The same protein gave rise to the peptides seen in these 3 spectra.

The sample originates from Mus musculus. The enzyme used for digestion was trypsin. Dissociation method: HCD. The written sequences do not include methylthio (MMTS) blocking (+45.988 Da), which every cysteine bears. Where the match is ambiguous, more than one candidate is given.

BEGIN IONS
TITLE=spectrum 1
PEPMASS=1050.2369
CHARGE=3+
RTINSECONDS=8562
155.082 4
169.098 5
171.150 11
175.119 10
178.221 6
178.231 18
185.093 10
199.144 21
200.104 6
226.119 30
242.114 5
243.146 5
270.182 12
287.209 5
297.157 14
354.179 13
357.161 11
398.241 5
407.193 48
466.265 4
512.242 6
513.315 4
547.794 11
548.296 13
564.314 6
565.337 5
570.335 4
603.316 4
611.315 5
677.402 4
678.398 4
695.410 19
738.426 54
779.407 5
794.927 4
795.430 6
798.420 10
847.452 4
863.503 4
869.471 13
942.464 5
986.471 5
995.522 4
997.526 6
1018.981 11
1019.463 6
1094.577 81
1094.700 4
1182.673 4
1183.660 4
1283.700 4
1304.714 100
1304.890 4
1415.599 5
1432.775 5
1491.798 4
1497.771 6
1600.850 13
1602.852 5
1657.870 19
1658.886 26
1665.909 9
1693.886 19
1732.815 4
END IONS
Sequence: VVAQPSLPAVSQQSVGPAQPLPQMPAGPQIR (prob. 99%)
Fragment annotation: 155.082 int(GP) | 169.098 int(PA) | 171.150 a2 | 175.119 y1 | 185.093 int(PS) | 199.144 b2 | 200.104 int(AQ) | 226.119 int(QP) | 270.182 b3 | 297.157 int(AQP) | 354.179 int(GPAQ) | 357.161 int(PQM) | 398.241 b4 | 466.265 int(PSLPA) | 513.315 y4 | 547.794 y10^2+ | 548.296 y10^2+ iso1 | 564.314 b6-H2O | 565.337 int(PSLPAV) | 570.335 y5 | 611.315 int(PAVSQQ) | 677.402 b7-H2O | 695.410 b7 | 738.426 y7 | 863.503 b9 | 869.471 y8 | 997.526 y9 | 1094.577 y10 | 1304.714 y12 | 1432.775 y13 | 1600.850 y15 | 1657.870 y16 | 1658.886 y16 iso1

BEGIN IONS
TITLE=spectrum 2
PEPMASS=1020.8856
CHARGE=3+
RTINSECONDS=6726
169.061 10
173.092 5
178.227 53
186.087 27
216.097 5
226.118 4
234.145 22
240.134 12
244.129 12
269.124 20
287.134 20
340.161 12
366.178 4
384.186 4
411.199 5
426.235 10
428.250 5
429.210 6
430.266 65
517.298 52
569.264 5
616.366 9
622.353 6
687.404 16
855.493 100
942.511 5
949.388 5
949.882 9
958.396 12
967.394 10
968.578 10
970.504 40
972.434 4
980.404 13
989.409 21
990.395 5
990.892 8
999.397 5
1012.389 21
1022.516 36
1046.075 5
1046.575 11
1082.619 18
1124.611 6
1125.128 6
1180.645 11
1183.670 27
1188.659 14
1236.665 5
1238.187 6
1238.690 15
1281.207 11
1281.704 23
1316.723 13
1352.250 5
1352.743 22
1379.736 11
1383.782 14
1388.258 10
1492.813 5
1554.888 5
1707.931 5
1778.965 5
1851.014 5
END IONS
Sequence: GQTAAASVQRPGPGQTGLTVTNLPAAVSPVSK (prob. 99%)
Fragment annotation: 169.061 b2-NH3 | 173.092 int(TA) | 186.087 b2 | 216.097 int(TN) | 226.118 int(TAA-H2O) | 234.145 y2 | 240.134 int(PAA) | 244.129 int(TAA) | 269.124 b3-H2O | 287.134 b3 | 340.161 b4-H2O | 384.186 int(PGQT) | 411.199 b5-H2O | 426.235 int(TNLP) | 428.250 y9^2+ | 429.210 b5 | 430.266 y4 | 517.298 y5 | 569.264 b7-H2O | 616.366 y6 | 687.404 y7 | 855.493 y9 | 942.511 a10 | 968.578 y10 | 970.504 b10 | 1046.075 y22^2+ | 1046.575 y22^2+ iso1 | 1082.619 y11 | 1183.670 y12 | 1281.207 y26^2+ | 1281.704 y26^2+ iso1 | 1316.723 y27^2+ | 1352.250 y28^2+ | 1383.782 y14

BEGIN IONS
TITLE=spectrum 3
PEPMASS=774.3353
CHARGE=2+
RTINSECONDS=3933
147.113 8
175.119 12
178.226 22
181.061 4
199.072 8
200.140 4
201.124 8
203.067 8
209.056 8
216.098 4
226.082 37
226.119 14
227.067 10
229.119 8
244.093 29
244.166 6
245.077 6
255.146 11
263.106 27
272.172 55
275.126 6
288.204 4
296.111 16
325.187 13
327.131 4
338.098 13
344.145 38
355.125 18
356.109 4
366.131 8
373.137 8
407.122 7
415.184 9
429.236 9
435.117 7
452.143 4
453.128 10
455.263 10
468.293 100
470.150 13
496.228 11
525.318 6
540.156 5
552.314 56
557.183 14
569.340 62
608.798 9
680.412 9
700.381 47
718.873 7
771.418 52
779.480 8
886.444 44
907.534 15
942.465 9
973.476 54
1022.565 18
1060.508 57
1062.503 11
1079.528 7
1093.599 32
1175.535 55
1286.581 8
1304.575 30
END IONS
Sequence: ENEDSSDAMTPVPR (prob. 99%)
Fragment annotation: 175.119 y1 | 203.067 int(DS) | 216.098 a2 | 226.082 b2-H2O | 227.067 b2-NH3 | 244.093 b2 | 245.077 int(ED) | 255.146 y2-NH3 | 272.172 y2 | 355.125 b3-H2O | 356.109 b3-NH3 | 373.137 b3 | 468.293 y4 | 470.150 b4-H2O | 552.314 y5-NH3 | 557.183 b5-H2O | 569.340 y5 | 700.381 y6 | 771.418 y7 | 886.444 y8 | 973.476 y9 | 1060.508 y10 | 1175.535 y11 | 1304.575 y12

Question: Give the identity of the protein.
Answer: Nuclear factor related to kappa-B-binding protein (Nfrkb, Q6PIJ4).

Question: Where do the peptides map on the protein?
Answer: ENEDSSDAMTPVPR (489-502), VVAQPSLPAVSQQSVGPAQPLPQMPAGPQIR (804-834), GQTAAASVQRPGPGQTGLTVTNLPAAVSPVSK (857-888).

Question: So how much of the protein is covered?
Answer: 77 of 1296 residues (6%).